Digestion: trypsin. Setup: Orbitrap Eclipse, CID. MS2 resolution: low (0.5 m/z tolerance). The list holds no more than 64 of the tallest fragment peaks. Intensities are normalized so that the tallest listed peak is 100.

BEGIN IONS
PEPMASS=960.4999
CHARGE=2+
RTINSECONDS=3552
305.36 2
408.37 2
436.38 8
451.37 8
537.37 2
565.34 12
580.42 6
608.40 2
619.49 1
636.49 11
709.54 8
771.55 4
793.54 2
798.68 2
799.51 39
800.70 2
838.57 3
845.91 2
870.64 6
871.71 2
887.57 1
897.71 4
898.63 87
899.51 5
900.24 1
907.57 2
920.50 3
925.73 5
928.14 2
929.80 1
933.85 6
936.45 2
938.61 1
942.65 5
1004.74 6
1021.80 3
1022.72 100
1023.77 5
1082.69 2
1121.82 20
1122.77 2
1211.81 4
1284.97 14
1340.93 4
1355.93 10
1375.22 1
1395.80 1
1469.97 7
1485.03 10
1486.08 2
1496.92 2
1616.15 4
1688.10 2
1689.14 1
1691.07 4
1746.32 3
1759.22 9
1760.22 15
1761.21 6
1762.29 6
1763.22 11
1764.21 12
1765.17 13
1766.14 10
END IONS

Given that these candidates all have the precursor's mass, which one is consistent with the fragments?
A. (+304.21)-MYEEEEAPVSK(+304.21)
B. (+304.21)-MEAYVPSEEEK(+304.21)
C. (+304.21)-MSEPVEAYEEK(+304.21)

Which one? B, (+304.21)-MEAYVPSEEEK(+304.21). The b and y ion matches total 4 for A, 19 for B and 8 for C.

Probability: 0.99
Peak assignments: 451.37 -> y1 | 580.42 -> y2 | 709.54 -> y3 | 838.57 -> y4 | 925.73 -> y5 | 1022.72 -> y6 | 1121.82 -> y7 | 1284.97 -> y8 | 1355.93 -> y9 | 1485.03 -> y10 | 436.38 -> b1 | 565.34 -> b2 | 636.49 -> b3 | 799.51 -> b4 | 898.63 -> b5 | 1082.69 -> b7 | 1211.81 -> b8 | 1340.93 -> b9 | 1469.97 -> b10 | 1004.74 -> y6-H2O | 408.37 -> a1 | 771.55 -> a4 | 870.64 -> a5 | 800.70 -> b4 iso1 | 899.51 -> b5 iso1 | 1023.77 -> y6 iso1 | 1122.77 -> y7 iso1 | 1486.08 -> y10 iso1